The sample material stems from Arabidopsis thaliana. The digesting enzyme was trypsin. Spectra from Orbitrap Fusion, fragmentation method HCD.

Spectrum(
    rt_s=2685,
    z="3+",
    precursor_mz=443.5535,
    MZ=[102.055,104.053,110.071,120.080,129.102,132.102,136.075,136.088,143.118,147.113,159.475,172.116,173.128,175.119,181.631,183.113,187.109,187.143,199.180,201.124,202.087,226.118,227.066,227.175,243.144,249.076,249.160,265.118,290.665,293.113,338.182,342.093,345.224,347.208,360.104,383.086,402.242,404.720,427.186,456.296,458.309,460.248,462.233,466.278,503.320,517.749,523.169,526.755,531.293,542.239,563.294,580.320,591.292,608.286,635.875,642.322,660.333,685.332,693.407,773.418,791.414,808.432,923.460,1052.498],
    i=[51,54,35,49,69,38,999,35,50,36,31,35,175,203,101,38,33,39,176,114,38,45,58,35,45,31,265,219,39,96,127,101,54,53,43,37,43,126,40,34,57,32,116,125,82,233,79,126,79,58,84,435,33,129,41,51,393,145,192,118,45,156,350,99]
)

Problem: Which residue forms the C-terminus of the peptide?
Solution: Arginine, i.e. R.

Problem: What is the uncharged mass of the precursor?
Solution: Neutral mass: 1327.639 Da; formula: (m/z − 1.00728) × 3.

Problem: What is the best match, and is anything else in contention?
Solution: LYEDDINKYR
Conf.: 99%

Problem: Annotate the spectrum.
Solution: immonium E 102.055, immonium Y 136.075, y1+ 175.119, internal NK 243.144, a2+ 249.160, internal YE-CO 265.118, y4++ 290.665, internal YE 293.113, y2+ 338.182, internal EDD-H2O 342.093, y5++ 347.208, internal EDD 360.104, y6++ 404.720, y7++ 462.233, y3+ 466.278, y8-H2O++ 517.749, internal YEDD 523.169, y8++ 526.755, y4-NH3+ 563.294, y4+ 580.320, y9++ 608.286, y5+ 693.407, y6+ 808.432, y7+ 923.460, y8+ 1052.498

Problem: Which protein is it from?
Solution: Eukaryotic translation initiation factor 3 subunit C (TIF3C1, O49160), residues 154 to 163 (shared; other genes: 3).

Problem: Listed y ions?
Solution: y1, y2, y3, y4, y5, y6, y7, y8 and y9.

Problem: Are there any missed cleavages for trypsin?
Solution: Yes, 1: after K8.